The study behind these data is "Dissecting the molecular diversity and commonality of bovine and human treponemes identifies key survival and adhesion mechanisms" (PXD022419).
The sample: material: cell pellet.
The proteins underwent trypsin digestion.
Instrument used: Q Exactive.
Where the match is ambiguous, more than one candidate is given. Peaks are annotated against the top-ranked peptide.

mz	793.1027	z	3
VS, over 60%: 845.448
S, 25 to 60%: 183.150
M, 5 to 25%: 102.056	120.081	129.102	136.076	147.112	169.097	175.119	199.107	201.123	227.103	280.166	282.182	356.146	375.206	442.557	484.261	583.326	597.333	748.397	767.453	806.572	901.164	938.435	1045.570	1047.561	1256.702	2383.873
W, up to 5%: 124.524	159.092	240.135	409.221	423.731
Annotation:
m/z 175.119: y1 +R
m/z 409.221: y3 +FS
m/z 748.397: y6 +PIE
m/z 845.448: y7 +P
m/z 1045.570: y9 +SL
m/z 282.182: b3 +IAP
m/z 597.333: b6 +ALM
m/z 767.453: b8 +AV
m/z 169.097: int. AP
m/z 199.107: int. PE-CO
m/z 201.123: int. LS
m/z 227.103: int. PE
m/z 240.135: int. APA
m/z 356.146: int. PEE
m/z 484.261: int. PALMA
m/z 583.326: int. PALMAV
m/z 102.056: imm(E)
m/z 120.081: imm(F)
Best hit: IAPALMAVPEEPLSLPPIEFSR
Confidence: 90%
PTMs: none
Matched intensity: 68%
Bond coverage: 8 of 21
Stretches of unproven order: I1-P3, A4-M6, A7-V8, P9-L13, S14-L15, P17-E19, F20-S21